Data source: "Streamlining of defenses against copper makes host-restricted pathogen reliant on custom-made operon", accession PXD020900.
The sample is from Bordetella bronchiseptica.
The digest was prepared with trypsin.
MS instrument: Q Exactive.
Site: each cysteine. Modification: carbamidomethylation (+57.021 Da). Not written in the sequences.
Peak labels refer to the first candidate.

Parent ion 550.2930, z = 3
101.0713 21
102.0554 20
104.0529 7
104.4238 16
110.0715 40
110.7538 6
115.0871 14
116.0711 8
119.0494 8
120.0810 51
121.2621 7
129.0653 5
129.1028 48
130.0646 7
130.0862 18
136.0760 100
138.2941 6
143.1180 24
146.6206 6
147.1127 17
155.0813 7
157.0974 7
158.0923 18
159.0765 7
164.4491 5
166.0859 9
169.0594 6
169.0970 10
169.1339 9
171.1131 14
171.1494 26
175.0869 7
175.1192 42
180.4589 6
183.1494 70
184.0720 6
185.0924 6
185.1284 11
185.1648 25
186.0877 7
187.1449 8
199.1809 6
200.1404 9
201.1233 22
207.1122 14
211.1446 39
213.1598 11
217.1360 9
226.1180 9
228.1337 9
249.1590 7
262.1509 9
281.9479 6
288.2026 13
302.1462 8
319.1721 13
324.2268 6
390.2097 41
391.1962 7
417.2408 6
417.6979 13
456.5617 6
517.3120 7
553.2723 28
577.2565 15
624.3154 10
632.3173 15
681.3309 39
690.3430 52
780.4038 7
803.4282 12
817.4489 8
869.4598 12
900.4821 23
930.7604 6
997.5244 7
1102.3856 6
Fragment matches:
| m/z | ion |
|---|---|
| 102.0554 | immonium E |
| 136.0760 | immonium Y |
| 158.0923 | y1-NH3+ |
| 175.1192 | y1+ |
| 211.1446 | b2-NH3+ |
| 228.1337 | VGA internal |
| 302.1462 | y3-NH3+ |
| 319.1721 | y3+ |
| 324.2268 | b3-NH3+ |
| 390.2097 | y4+ |
| 391.1962 | VGAY internal |
| 553.2723 | y5+ |
| 624.3154 | y6+ |
| 681.3309 | y7+ |
| 780.4038 | y8+ |
Proposed peptides:
- VKLDNGIEVGAYASGR (0.90)
Molecular formula: C71H117N21O24; Monoisotopic mass: 1647.8580 Da; Matched intensity: 31%; Bonds covered: 7 of 15; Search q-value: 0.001; Protein: Translation initiation factor IF-1 2 (infA2, Q7WMJ1); Residues: 24-39; Organism: Bordetella bronchiseptica; Order taken from the database: V1-E8, S14-G15